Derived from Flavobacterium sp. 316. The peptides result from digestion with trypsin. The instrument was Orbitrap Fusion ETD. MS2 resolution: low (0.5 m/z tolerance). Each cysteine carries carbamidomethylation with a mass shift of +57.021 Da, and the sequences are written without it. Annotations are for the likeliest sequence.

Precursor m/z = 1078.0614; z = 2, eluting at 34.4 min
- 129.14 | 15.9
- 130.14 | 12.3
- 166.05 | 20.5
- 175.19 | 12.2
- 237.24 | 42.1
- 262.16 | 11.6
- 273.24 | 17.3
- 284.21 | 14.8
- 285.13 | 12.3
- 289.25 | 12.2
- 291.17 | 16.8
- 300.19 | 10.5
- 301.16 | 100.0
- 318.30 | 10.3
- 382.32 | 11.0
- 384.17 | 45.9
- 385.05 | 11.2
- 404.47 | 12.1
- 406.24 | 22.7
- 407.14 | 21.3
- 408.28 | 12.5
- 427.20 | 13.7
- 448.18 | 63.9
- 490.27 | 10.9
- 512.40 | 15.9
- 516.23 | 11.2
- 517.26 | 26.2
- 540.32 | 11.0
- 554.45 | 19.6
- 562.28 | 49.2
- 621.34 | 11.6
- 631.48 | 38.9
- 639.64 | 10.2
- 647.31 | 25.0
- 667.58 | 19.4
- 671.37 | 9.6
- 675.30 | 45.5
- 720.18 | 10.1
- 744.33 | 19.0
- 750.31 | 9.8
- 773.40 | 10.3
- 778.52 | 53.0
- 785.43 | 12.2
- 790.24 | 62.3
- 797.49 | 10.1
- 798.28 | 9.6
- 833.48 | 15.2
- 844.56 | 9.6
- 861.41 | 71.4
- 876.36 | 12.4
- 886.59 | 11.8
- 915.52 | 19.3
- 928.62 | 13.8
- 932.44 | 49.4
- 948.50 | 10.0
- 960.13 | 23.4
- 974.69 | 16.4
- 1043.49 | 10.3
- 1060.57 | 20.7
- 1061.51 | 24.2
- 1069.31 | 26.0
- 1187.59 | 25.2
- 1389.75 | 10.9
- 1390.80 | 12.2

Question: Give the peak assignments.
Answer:
y1+ +R: 175.19
y4+ +SHL: 512.40
y6+ +HT: 750.31
y8+ +HS: 974.69
y11+ +GGV: 1187.59
y13+ +SD: 1389.75
y17++: 886.59
y18++ +F: 960.13
b2+ +VH: 237.24
b3+ +F: 384.17
b5+ +LG: 554.45
b6+ +L: 667.58
parent-H2O++: 1069.31
b3+ M+1: 385.05

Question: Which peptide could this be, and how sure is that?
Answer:
1. VHFLGLVSDGGVHSHTSHLR (firm)

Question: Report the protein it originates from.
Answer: 2,3-bisphosphoglycerate-independent phosphoglycerate mutase (gpmI, A0ABY0M3L5, Flavobacterium anhuiense), residues 110 to 129; number of other genes with the same peptide: 1.

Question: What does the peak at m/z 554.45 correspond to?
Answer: m/z 554.45 is labelled b5+, which refers to the first 5 residues (VHFLG), charge 1+.

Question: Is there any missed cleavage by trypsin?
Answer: Missed sites: 0.

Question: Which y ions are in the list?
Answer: y1, y4, y6, y8, y11, y13, y17 and y18.